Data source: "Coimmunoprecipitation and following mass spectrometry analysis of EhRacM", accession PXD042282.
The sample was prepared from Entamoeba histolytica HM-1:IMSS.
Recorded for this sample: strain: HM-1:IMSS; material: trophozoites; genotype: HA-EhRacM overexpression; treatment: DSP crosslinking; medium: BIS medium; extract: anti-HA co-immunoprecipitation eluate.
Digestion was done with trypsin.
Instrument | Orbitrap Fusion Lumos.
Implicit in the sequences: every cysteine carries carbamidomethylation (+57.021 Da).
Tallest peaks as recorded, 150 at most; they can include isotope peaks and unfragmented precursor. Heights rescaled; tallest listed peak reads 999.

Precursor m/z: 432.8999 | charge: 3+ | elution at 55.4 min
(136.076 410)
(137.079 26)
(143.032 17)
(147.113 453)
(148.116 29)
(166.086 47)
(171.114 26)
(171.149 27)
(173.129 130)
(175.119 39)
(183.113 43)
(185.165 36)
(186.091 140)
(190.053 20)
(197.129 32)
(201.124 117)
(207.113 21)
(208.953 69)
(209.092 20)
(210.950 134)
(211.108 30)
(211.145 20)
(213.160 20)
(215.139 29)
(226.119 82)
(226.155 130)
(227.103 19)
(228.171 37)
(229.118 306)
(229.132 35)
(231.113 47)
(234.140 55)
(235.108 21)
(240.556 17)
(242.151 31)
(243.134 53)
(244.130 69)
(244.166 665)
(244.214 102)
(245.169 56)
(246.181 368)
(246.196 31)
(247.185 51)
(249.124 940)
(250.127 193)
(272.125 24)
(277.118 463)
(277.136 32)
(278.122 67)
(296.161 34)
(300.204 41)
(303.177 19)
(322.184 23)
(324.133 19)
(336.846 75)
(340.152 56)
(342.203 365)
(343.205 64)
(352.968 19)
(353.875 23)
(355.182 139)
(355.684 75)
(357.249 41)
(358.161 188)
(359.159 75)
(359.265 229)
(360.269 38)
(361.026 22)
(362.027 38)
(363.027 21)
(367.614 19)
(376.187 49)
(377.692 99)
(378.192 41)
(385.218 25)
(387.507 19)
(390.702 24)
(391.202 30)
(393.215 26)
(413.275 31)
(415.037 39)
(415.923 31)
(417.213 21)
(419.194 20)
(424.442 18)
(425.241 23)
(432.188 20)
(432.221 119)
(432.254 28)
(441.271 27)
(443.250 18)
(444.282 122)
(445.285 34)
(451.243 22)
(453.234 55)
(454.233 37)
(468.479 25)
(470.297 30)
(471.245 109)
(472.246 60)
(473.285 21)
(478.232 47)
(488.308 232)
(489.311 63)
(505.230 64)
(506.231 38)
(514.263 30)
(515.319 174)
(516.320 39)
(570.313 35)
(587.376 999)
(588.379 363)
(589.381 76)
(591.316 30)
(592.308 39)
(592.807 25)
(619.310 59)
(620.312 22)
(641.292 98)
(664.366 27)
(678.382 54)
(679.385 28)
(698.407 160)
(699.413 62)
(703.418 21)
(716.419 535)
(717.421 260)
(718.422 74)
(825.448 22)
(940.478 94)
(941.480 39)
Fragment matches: 244.17 y_2 | 147.11 y_1 | 136.08 immonium Y | 229.12 b_2 | 515.32 y_5 | 226.16 y_2-H2O | 444.28 y_4 | 201.12 a_2 | 940.48 y_8 | 359.16 DKD internal | 619.31 b_5 | 245.17 y_2 13C | 678.38 y_6 | 357.25 y_3 | 592.31 y_10²⁺ | 516.32 y_5 13C | 941.48 y_8 13C | 445.29 y_4 13C | 591.32 a_5 | 211.11 b_2-H2O | 148.12 y_1 13C | 679.39 y_6 13C | 137.08 immonium Y 13C | 592.81 y_10²⁺ 13C | 825.45 y_7 | 620.31 b_5 13C
Call: IDKDFYASLPK [0.99]
Modifications: none | Monoisotopic mass: 1295.6762 Da | Matched intensity: 25% | Bond coverage: 10 of 10 | Precursor neutral mass: 1295.678 Da | Order not fixed by the main ion series: none
Likely interfering peptide: FEVEIVK [z=2] - 246.18 y_2 | 277.12 b_2 | 359.27 y_3 | 376.19 b_3 | 488.31 y_4 | 505.23 b_4 | 587.38 y_5 | 716.42 y_6